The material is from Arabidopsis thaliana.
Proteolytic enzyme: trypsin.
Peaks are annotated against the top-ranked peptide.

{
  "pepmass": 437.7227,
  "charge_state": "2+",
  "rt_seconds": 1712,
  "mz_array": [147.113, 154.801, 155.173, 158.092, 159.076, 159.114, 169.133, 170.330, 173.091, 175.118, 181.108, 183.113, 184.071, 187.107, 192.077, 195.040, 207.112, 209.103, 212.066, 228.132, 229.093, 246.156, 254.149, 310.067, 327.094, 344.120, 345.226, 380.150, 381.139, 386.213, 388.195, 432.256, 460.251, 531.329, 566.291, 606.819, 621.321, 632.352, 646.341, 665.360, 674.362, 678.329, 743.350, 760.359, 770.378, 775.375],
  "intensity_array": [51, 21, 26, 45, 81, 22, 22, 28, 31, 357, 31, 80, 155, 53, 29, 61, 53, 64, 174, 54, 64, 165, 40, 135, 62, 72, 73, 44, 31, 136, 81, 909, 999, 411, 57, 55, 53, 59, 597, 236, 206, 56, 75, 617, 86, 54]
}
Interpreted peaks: 175.118 y1, 246.156 y2, 345.226 y3, 432.256 y4, 531.329 y5, 229.093 b2, 344.120 b3, 158.092 y1-NH3, 212.066 b2-NH3, 327.094 b3-NH3, 159.114 internal-VS-CO, 187.107 internal-VS
Candidate sequences:
- NNDVSVAR | high
Mods: none
Monoisotopic mass: 873.4304 Da
Precursor error: +0.5 ppm
Share of listed intensity explained: 35%
Backbone bonds with an ion: 6 of 7
Order not fixed by the main ion series: none